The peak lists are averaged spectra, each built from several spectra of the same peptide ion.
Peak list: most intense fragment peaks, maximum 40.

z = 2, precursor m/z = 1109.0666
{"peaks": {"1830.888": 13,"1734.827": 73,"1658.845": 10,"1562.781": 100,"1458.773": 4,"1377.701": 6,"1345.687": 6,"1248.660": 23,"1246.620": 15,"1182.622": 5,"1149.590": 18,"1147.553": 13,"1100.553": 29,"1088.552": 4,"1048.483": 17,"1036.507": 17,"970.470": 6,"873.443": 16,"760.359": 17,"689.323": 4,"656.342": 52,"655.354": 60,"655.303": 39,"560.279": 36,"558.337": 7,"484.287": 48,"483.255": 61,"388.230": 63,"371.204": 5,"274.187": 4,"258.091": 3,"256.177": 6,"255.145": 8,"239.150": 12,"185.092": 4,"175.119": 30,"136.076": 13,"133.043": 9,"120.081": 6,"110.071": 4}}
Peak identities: y1 +R 175.12, y2 +V 274.19, y3 +N 388.23, y5 +GD 560.28, y6 +E 689.32, y7 +A 760.36, y8 +L 873.44, y9 +Y 1036.51, y10 +L 1149.59, y11 +V 1248.66, y12 +E 1377.70, y14 +GQ 1562.78, y16 +GD 1734.83, b2 +VR 256.18, b6 655.35, y3-NH3 371.20, b2-NH3 239.15, parent-NH3(2+) 1100.55, imm Y 136.08
Proposed peptides: {"VRINGDGQEVLYLAEGDNVR": "99%"}
Chemical formula: C94H153N29O33; Calculated mass: 2216.1186 Da; Protein: V-set and immunoglobulin domain-containing protein 8 (VSIG8, P0DPA2); Location: 22-41; Species: Homo sapiens; Residues whose order the peaks leave open: V1-R2, I3-N4, G5-D6, G7-Q8, G16-D17

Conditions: Source species: Homo sapiens. The fragmentation method was HCD.